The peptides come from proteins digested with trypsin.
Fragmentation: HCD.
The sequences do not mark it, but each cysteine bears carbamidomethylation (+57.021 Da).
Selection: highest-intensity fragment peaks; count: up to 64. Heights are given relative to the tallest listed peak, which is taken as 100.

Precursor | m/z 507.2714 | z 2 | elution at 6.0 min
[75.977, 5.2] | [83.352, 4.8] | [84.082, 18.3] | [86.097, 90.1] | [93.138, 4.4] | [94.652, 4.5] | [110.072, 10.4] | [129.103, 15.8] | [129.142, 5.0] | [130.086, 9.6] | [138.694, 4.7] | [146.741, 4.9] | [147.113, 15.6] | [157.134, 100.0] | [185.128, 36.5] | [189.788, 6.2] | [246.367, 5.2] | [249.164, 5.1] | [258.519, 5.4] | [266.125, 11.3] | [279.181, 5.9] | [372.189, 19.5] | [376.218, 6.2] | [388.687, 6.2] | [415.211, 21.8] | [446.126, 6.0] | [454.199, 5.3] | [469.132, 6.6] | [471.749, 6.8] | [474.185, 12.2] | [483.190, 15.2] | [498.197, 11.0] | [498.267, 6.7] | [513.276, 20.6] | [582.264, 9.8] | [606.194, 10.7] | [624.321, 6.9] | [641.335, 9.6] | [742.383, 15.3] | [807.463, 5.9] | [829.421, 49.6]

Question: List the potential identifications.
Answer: ALSTQHQTK
Est. probability: 0.99
Not ruled out: n/a

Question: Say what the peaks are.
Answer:
imm K-NH3: 84.082
imm L/I: 86.097
imm H: 110.072
y1-H2O: 129.103
y1-NH3: 130.086
y1: 147.113
a2: 157.134
b2: 185.128
int. QH: 266.125
y3: 376.218
y7^2: 415.211
y8^2: 471.749
precursor-H2O^2: 498.267
y4: 513.276
y5: 641.335
y6: 742.383
y7: 829.421

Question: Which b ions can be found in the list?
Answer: b2.

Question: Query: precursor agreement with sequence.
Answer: The m/z calculates to 507.2724, so the error is -1.9 ppm.

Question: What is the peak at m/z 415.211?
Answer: Peak m/z 415.211 -> y7^2: the last 7 residues (STQHQTK), charge 2+.